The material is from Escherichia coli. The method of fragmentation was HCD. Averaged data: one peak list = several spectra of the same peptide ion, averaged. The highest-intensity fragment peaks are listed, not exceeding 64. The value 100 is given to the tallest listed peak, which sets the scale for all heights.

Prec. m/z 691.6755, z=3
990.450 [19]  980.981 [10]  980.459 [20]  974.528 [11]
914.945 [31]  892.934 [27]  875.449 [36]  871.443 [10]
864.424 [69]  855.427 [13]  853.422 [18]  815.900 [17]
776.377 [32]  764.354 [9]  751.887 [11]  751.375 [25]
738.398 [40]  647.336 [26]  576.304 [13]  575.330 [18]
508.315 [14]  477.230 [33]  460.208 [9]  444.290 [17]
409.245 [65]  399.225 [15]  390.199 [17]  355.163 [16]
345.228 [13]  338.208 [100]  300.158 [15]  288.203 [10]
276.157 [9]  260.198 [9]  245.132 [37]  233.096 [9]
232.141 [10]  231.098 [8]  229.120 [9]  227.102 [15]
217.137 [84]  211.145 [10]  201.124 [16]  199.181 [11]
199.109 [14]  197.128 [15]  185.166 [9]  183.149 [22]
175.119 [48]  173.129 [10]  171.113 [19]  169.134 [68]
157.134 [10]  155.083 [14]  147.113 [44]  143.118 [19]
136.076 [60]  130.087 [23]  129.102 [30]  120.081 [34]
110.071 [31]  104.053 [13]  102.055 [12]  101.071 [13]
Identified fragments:
217.137,a2
864.424,y16++
136.076,immonium Y
175.119,y1
738.398,y6
245.132,b2
914.945,y17++
980.459,y18++
575.330,y5
853.422,y7
815.900,y15++
444.290,y4
345.228,y3
104.053,immonium M
101.071,immonium Q
855.427,y16-H2O++
232.141,y2
Candidates:
1. IMTPEQALSAGVDYMVIGR, carrying a sodium ion in place of a proton (+21.982 Da) at an undetermined site, almost certain
From protein: Orotidine 5'-phosphate decarboxylase (pyrF, P08244); Position in protein: 204-222; Species: Escherichia coli